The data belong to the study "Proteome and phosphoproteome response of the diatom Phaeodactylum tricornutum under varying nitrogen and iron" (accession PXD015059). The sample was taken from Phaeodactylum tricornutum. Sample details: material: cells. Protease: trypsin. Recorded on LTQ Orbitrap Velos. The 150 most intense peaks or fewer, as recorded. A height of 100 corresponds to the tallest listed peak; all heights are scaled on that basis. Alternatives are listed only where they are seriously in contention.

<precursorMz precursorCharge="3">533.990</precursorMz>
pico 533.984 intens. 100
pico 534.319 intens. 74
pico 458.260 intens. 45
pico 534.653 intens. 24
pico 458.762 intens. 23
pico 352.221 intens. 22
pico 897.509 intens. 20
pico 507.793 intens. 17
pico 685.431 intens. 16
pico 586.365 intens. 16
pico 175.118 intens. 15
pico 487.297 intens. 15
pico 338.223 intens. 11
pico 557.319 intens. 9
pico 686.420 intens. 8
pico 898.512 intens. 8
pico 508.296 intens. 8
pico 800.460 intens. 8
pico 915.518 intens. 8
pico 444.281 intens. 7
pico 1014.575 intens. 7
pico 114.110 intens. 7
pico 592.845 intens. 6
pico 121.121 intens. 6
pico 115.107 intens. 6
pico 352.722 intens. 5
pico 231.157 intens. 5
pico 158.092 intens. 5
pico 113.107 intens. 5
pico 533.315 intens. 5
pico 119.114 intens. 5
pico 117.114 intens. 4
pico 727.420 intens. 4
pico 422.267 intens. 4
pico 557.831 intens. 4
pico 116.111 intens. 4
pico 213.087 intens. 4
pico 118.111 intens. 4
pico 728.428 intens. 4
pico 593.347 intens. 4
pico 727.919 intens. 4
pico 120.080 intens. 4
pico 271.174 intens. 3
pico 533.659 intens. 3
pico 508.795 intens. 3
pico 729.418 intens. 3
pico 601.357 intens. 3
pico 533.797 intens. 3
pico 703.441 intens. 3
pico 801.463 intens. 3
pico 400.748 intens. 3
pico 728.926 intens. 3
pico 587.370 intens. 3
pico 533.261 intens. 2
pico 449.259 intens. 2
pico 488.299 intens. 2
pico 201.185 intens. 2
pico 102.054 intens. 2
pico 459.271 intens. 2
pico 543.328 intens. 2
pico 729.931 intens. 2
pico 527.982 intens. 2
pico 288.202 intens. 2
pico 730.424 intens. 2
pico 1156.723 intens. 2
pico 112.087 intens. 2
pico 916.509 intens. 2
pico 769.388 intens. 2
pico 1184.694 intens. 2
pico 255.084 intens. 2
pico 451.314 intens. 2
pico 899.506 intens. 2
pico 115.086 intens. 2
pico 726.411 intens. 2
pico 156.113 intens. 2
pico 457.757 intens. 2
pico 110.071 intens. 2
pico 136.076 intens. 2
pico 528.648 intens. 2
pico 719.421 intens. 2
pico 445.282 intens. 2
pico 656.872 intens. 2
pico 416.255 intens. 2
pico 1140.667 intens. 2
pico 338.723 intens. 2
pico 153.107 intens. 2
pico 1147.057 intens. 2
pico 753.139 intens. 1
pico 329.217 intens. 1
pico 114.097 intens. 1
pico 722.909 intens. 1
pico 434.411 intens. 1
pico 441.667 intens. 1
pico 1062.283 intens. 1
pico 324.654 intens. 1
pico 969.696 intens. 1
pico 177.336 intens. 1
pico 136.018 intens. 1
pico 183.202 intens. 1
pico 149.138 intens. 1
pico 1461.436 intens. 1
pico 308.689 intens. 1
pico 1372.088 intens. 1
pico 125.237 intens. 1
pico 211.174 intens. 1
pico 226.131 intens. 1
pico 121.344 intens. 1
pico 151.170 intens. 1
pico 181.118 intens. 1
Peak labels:
  175.12 y(1)+
  288.20 y(2)+
  416.26 y(3)+
  487.30 y(4)+
  586.37 y(5)+
  685.43 y(6)+
  800.46 y(7)+
  897.51 y(8)+
  449.26 y(8)++
  231.16 b(1)++
  703.44 b(3)+
  352.22 b(3)++
  400.75 b(4)++
  915.52 b(5)+
  458.26 b(5)++
  1014.58 b(6)+
  507.79 b(6)++
  557.32 b(7)++
  1184.69 b(8)+
  592.85 b(8)++
  656.87 b(9)++
  158.09 y(1)-NH3+
  271.17 y(2)-NH3+
  686.42 b(3)-NH3+
  527.98 precursor-H2O+++
  533.98 precursor+++
  213.09 internal PD
  102.05 E immonium
  112.09 R-NH3 immonium
  113.11 tag reporter
  114.11 tag reporter
  115.11 tag reporter
  116.11 tag reporter
  117.11 tag reporter
  118.11 tag reporter
  119.11 tag reporter
  121.12 tag reporter
  352.72 b(3)++ M+1
  458.76 b(5)++ M+1
  488.30 y(4)+ M+1
  508.30 b(6)++ M+1
  508.80 b(6)++ M+2
  534.32 precursor+++ M+1
  534.65 precursor+++ M+2
  587.37 y(5)+ M+1
  593.35 b(8)++ M+1
  801.46 y(7)+ M+1
  898.51 y(8)+ M+1
Best hit: (itraq8)-RLEPDVVAQLR [highly likely, 90%]
Modifications: an iTRAQ 8-plex tag on the N-terminus
Calculated mass: 1598.9411 Da
Matched intensity: 79%
From protein: Chaperone DnaJ C-terminal domain-containing protein (PTTT1_LOCUS18013, A0A8J9X2M7)
Species: Phaeodactylum tricornutum
Order not fixed by the main ion series: L2-E3